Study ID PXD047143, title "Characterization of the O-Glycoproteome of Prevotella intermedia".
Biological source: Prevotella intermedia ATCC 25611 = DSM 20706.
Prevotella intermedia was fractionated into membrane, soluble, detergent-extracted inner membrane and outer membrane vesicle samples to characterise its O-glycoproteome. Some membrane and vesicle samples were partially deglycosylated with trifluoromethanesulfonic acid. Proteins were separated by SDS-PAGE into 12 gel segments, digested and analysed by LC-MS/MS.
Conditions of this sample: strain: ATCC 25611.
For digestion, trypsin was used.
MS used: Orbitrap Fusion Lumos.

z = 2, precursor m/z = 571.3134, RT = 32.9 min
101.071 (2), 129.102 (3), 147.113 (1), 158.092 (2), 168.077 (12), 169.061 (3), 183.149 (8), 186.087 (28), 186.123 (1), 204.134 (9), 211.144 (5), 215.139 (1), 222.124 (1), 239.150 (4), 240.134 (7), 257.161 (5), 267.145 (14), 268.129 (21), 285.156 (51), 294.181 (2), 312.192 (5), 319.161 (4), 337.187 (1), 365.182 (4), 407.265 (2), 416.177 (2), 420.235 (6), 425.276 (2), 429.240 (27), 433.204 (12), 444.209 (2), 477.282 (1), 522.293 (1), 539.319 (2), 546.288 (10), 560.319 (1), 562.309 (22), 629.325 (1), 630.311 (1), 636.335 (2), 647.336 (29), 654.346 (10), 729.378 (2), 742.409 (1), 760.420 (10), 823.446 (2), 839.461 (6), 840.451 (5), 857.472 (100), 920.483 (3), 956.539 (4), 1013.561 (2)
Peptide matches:
- QGVPLTLNDGK (0.99)
Mods: none
Molecular formula: C49H84N14O17
Theoretical neutral mass: 1140.6139 Da
Share of listed intensity explained: 95%
Measured neutral mass: 1140.612 Da
Peak annotations: 147.113 = y1+ | 204.134 = y2+ | 319.161 = y3+ | 433.204 = y4+ | 546.288 = y5+ | 647.336 = y6+ | 760.420 = y7+ | 857.472 = y8+ | 429.240 = y8++ | 956.539 = y9+ | 1013.561 = y10+ | 186.087 = b2+ | 285.156 = b3+ | 129.102 = y1-H2O+ | 186.123 = y2-H2O+ | 416.177 = y4-NH3+ | 629.325 = y6-H2O+ | 630.311 = y6-NH3+ | 742.409 = y7-H2O+ | 839.461 = y8-H2O+ | 840.451 = y8-NH3+ | 420.235 = y8-H2O++ | 168.077 = b2-H2O+ | 169.061 = b2-NH3+ | 267.145 = b3-H2O+ | 268.129 = b3-NH3+ | 365.182 = b4-NH3+ | 477.282 = b5-H2O+ | 920.483 = b9-H2O+ | 101.071 = a1+ | 158.092 = a2+ | 257.161 = a3+ | 562.309 = p-H2O++ | 183.149 = int(PL-CO) | 211.144 = int(PL) | 215.139 = int(LT) | 294.181 = int(PLT-H2O) | 312.192 = int(PLT) | 425.276 = int(PLTL) | 444.209 = int(TLND) | 539.319 = int(PLTLN) | 654.346 = int(PLTLND)